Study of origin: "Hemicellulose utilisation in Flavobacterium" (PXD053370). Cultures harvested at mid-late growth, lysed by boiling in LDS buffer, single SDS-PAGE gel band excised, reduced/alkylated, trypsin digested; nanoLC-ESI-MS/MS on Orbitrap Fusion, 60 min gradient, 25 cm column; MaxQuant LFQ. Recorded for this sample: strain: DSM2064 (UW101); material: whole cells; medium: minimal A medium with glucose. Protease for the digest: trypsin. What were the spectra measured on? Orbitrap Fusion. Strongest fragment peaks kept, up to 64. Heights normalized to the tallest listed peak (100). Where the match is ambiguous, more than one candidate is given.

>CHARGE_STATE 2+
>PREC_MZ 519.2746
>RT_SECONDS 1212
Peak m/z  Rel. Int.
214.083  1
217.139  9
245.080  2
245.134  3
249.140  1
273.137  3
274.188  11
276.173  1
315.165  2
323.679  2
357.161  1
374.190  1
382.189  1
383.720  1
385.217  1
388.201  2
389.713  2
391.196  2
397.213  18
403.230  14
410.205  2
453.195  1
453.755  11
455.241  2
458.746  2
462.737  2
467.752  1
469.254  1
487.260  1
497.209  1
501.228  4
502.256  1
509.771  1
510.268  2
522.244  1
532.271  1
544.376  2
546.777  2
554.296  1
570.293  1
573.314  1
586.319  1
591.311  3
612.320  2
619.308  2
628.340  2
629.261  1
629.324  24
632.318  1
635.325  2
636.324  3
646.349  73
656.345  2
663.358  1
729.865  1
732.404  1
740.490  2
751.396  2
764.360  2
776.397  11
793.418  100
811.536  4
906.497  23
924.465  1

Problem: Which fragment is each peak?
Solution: y2 +VR at 274.188 | y3 +E at 403.230 | y5 +KD at 646.349 | y5++ at 323.679 | y6 +F at 793.418 | y6++ at 397.213 | y7 +L at 906.497 | y7++ at 453.755 | b2 +ML at 245.134 | b5 +FKD at 635.325 | b6 +E at 764.360 | y3-H2O at 385.217 | y4-NH3 at 501.228 | y5-H2O at 628.340 | y5-NH3 at 629.324 | y5-NH3++ at 315.165 | y6-NH3 at 776.397 | y6-H2O++ at 388.201 | b3-H2O at 374.190 | a2 at 217.139 | precursor-H2O++ at 510.268 | int. FKD at 391.196

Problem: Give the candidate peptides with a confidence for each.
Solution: MLFKDEVR (prob. 99%)

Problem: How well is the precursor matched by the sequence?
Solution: The calculated m/z equals 519.2761; accordingly, the error equals -2.8 ppm.

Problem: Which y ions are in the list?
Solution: y2, y3, y5, y6 and y7.